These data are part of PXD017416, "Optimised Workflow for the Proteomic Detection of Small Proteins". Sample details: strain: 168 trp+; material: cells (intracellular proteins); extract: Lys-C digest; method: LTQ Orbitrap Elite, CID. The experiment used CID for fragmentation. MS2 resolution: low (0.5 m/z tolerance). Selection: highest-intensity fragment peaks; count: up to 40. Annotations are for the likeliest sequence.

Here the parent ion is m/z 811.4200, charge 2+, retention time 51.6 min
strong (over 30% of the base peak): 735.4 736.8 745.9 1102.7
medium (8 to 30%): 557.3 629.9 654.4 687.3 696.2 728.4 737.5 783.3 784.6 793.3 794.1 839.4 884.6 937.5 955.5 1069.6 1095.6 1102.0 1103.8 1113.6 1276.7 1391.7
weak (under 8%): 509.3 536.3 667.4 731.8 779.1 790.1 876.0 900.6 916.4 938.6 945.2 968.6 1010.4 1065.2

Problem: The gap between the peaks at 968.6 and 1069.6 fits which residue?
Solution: Gap 101.0: threonine (T), residue mass 101.0.

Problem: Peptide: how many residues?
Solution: Peptide length = 15 residues.

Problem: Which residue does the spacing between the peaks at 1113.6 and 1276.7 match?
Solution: The match is tyrosine (Y): gap 163.1, residue mass 163.1.

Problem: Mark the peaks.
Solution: 509.3 y4, 536.3 b5-NH3, 654.4 b6, 667.4 y6, 839.4 y8, 884.6 b8, 937.5 b9-H2O, 955.5 b9, 968.6 y9, 1069.6 y10, 1095.6 b11-H2O, 1113.6 b11, 1276.7 b12, 1391.7 b13

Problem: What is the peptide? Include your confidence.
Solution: QPLTLTETAGTYDVL, 99%